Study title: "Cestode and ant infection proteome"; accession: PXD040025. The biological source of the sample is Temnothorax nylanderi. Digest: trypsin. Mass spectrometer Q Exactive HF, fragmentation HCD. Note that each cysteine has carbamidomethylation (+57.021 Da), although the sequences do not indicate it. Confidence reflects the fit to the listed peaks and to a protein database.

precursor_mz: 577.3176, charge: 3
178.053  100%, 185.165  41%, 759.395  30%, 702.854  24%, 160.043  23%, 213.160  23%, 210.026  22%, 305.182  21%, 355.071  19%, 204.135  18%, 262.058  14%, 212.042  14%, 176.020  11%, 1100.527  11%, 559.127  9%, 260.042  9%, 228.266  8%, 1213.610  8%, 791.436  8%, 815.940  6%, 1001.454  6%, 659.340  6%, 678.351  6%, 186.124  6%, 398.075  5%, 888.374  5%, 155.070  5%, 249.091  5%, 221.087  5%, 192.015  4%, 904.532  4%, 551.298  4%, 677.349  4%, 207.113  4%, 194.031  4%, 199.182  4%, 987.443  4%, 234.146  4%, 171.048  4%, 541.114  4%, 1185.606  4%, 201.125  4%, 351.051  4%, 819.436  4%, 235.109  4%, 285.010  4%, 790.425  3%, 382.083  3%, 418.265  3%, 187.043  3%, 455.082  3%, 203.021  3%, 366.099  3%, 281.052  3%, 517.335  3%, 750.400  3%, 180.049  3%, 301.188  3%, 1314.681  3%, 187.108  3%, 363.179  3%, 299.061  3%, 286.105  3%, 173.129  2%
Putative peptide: VLLSSESPREDVITGK (secure)
Modifications: none
Chemical formula: C74H128N20O27
Neutral mass: 1728.931 Da
Identified fragments:
a2: 185.17
y2-H2O: 186.12
y2-NH3: 187.11
y4-NH3++: 201.13
y2: 204.14
b2: 213.16
y3: 305.18
y4: 418.27
y5: 517.34
y10++: 551.30
y12++: 659.34
y13++: 702.85
y14++: 759.40
y15++: 815.94
a11: 1185.61
b11: 1213.61